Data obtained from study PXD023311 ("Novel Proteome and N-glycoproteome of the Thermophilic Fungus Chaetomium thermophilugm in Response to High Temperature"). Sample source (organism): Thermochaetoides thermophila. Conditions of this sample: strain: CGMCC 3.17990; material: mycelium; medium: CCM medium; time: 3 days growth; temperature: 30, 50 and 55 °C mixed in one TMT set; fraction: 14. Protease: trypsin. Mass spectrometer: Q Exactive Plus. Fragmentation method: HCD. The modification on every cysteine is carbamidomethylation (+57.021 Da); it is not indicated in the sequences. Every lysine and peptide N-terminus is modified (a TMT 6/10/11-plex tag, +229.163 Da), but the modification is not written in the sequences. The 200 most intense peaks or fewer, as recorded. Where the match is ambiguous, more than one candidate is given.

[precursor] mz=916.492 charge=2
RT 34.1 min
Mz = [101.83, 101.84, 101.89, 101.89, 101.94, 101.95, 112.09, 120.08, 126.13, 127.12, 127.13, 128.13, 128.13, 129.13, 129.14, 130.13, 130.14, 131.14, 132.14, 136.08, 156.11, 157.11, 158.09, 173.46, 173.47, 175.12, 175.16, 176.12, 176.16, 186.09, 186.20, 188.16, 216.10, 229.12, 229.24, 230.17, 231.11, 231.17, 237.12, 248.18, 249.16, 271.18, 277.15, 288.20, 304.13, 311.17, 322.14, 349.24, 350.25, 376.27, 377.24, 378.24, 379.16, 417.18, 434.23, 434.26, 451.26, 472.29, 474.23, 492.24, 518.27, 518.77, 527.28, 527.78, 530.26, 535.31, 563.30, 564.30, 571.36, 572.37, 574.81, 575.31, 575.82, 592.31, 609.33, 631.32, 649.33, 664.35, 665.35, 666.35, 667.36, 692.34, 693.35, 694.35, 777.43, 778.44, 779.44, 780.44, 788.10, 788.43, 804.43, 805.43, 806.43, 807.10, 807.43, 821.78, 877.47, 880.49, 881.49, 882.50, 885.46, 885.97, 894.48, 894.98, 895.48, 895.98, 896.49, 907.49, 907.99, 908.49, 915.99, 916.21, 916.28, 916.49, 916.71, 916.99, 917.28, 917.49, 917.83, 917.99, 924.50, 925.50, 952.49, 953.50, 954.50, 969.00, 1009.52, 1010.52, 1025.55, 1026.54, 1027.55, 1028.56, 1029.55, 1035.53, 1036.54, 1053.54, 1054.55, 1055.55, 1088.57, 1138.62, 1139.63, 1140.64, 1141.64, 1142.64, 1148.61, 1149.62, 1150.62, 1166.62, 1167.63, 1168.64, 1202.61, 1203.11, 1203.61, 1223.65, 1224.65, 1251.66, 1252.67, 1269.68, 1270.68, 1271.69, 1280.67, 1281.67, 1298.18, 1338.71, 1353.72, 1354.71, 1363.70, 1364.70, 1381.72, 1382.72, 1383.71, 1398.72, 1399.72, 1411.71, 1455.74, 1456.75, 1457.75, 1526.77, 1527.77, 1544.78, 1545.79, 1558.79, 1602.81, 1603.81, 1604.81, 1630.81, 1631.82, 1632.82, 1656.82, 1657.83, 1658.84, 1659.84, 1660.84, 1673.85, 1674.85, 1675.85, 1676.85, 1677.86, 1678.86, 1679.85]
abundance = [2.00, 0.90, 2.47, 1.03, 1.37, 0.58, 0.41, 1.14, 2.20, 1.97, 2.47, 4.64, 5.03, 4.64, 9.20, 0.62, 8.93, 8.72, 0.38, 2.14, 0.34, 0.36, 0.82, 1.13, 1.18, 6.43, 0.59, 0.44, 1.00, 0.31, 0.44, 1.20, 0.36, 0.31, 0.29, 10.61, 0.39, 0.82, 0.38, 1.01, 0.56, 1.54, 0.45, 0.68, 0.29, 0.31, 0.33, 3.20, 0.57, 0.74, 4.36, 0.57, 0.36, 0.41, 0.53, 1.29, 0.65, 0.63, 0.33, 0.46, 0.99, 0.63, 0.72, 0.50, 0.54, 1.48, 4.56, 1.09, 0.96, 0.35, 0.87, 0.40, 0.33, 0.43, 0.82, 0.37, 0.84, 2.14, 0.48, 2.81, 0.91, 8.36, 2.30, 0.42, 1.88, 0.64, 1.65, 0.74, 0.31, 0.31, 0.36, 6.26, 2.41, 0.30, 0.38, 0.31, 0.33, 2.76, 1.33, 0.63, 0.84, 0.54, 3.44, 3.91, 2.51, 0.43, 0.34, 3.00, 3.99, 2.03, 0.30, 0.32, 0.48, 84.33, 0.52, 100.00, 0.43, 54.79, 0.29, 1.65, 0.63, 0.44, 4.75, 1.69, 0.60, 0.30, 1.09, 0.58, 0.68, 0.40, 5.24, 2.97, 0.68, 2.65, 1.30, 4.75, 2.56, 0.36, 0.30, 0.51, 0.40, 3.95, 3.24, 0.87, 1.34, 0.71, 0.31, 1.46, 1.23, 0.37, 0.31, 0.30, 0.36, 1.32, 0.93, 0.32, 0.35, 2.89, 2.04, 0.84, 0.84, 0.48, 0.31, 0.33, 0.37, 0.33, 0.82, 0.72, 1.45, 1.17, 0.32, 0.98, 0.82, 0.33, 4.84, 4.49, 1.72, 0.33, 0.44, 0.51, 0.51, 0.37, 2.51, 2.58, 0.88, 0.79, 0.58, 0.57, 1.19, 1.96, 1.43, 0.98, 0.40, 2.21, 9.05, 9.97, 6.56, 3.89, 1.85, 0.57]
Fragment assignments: imm(R-NH3) = 112.09, imm(F) = 120.08, tag reporter = 126.13, tag reporter = 127.12, tag reporter = 127.13, tag reporter = 128.13, tag reporter = 128.13, tag reporter = 129.13, tag reporter = 129.14, tag reporter = 130.13, tag reporter = 130.14, tag reporter = 131.14, tag reporter isotope = 132.14, imm(Y) = 136.08, y1-H2O+ = 157.11, y1-NH3+ = 158.09, y1+ = 175.12, y1+ isotope = 176.12, internal GGT = 216.10, tag ion = 230.17, tag ion isotope = 231.17, internal YL-CO = 249.16, y2-NH3+ = 271.18, internal YL = 277.15, y2+ = 288.20, internal GTY-H2O = 304.13, internal GTY = 322.14, a1+ = 349.24, a1+ isotope = 350.25, b1+ = 377.24, b1+ isotope = 378.24, internal GGTY = 379.16, y3-NH3+ = 434.23, y3+ = 451.26, a3+ = 535.31, b3+ = 563.30, b3+ isotope = 564.30, y5-NH3+ = 592.31, y5+ = 609.33, y6-NH3+ = 649.33, a4+ = 664.35, a4+ isotope = 665.35, y6+ = 666.35, y6+ isotope = 667.36, b4+ = 692.34, b4+ isotope = 693.35, b4+ 2nd isotope = 694.35, a5+ = 777.43, a5+ isotope = 778.44, y7+ = 779.44, y7+ isotope = 780.44, b5+ = 805.43, b5+ isotope = 806.43, b5+ 2nd isotope = 807.43, y8+ = 880.49, y8+ isotope = 881.49, y8+ 2nd isotope = 882.50, p-H2O++ = 907.49, p-H2O++ isotope = 907.99, p-H2O++ 2nd isotope = 908.49, p++ = 916.49, p++ isotope = 916.99, p++ 2nd isotope = 917.49, p++ 3rd isotope = 917.99, a6+ = 924.50, a6+ isotope = 925.50, b6+ = 952.49, b6+ isotope = 953.50, b6+ 2nd isotope = 954.50, a7+ = 1025.55, a7+ isotope = 1026.54, y9+ = 1027.55, y9+ isotope = 1028.56, y9+ 2nd isotope = 1029.55, b7-H2O+ = 1035.53, b7-H2O+ isotope = 1036.54, b7+ = 1053.54, b7+ isotope = 1054.55, b7+ 2nd isotope = 1055.55, y10+ = 1140.64, y10+ isotope = 1141.64, y10+ 2nd isotope = 1142.64, b8-H2O+ = 1148.61, b8-H2O+ isotope = 1149.62, b8-H2O+ 2nd isotope = 1150.62, b8+ = 1166.62, b8+ isotope = 1167.63, b8+ 2nd isotope = 1168.64, b9+ = 1223.65, b9+ isotope = 1224.65, y11-H2O+ = 1251.66, a10+ = 1252.67, y11+ = 1269.68, y11+ isotope = 1270.68, y11+ 2nd isotope = 1271.69, b10+ = 1280.67, b10+ isotope = 1281.67, a11+ = 1353.72, a11+ isotope = 1354.71, b11-H2O+ = 1363.70, b11-H2O+ isotope = 1364.70, b11+ = 1381.72, b11+ isotope = 1382.72, y12+ = 1398.72, y12+ isotope = 1399.72, y13+ = 1455.74, y13+ isotope = 1456.75, y13+ 2nd isotope = 1457.75, b12-H2O+ = 1526.77, b12-H2O+ isotope = 1527.77, b12+ = 1544.78, b12+ isotope = 1545.79
Candidates: {"FGEEIFTIGGTYLR": 0.99}
Chemical formula: C83[13C]4H131N18[15N]O24
Calculated monoisotopic mass: 1830.9719 Da
Bonds covered: 13 of 13
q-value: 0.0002
Organism: Chaetomium thermophilum
Neutral mass: 1830.969 Da